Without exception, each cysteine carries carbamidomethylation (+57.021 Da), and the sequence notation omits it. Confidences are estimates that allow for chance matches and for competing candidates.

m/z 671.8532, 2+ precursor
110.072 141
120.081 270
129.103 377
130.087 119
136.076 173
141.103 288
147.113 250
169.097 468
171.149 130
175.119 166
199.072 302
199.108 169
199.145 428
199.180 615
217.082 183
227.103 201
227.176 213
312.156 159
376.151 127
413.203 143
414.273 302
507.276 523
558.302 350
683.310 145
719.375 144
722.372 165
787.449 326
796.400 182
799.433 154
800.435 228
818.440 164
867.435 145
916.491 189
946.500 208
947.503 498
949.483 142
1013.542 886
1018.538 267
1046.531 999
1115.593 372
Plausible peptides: {"ESLPETFAHLAK": "fairly confident"}
Modifications: none | Chemical formula: C61H95N15O19 | Precursor error: -0.8 ppm | Intensity explained: 33% | Bonds covered: 5 of 11 | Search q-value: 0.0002 | Source protein: Tellurite resistance protein-related protein (VC_0813, Q9KTS5) | Neutral mass: 1341.692 Da | Stretches of unproven order: E1-S2, T6-A11
Interpreted peaks:
110.072 141 imm. H
120.081 270 imm. F
129.103 377 y1-H2O
130.087 119 y1-NH3
136.076 173 ?
141.103 288 ?
147.113 250 y1
169.097 468 ?
171.149 130 ?
175.119 166 ?
199.072 302 b2-H2O
199.108 169 ?
199.145 428 ?
199.180 615 ?
217.082 183 b2
227.103 201 ?
227.176 213 ?
312.156 159 b3-H2O
376.151 127 ?
413.203 143 ?
414.273 302 ?
507.276 523 y9++
558.302 350 ?
683.310 145 ?
719.375 144 ?
722.372 165 ?
787.449 326 y7
796.400 182 ?
799.433 154 ?
800.435 228 ?
818.440 164 ?
867.435 145 ?
916.491 189 y8
946.500 208 ?
947.503 498 ?
949.483 142 ?
1013.542 886 y9
1018.538 267 ?
1046.531 999 ?
1115.593 372 ?

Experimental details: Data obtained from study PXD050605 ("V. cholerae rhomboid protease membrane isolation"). Biological source: Vibrio cholerae O1 biovar El Tor str. N16961. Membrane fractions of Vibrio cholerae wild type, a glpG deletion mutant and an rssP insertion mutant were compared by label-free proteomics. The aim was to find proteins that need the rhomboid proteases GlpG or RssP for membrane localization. The enzyme used for digestion was trypsin. Tandem mass spectra were obtained on Orbitrap Fusion Lumos.